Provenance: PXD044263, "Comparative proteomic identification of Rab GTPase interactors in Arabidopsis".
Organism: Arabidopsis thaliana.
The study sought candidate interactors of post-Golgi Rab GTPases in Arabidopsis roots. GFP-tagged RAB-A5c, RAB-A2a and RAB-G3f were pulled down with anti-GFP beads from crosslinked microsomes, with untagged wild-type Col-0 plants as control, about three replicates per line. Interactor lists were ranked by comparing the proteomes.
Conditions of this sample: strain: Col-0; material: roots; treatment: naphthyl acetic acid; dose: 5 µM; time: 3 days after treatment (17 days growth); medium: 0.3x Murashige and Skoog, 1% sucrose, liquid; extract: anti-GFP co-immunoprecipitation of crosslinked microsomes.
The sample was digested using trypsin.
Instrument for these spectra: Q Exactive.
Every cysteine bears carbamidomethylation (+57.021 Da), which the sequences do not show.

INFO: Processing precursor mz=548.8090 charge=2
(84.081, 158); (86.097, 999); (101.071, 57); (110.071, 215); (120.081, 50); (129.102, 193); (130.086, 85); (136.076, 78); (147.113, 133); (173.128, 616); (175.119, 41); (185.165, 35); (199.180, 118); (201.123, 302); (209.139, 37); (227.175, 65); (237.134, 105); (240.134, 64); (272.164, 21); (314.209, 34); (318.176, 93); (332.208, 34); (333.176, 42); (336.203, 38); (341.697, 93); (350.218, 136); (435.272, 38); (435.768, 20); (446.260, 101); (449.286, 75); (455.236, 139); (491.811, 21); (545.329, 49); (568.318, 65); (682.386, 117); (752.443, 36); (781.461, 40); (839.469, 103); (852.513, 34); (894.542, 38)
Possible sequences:
1) GSLSAILHGNK (weak, 50%)
2) GSLSALLHGNK (weak, 50%)
Leucine and isoleucine cannot be told apart here.
Fragment assignments for the first candidate:
84.081  immonium K-17
86.097  immonium L/I
110.071  immonium H
129.102  y1-18
130.086  y1-17
147.113  y1
199.180  internal-IL-28
227.175  internal-IL
240.134  b3-18
318.176  y3
435.272  internal-AILH
455.236  y4
568.318  y5
752.443  y7
839.469  y8
Probable second peptide in the scan: TVLVHVIGEK (2+), giving b2 201.123, b3 314.209, y3 333.176, y4 446.260, y5 545.329, y6 682.386, y8 894.542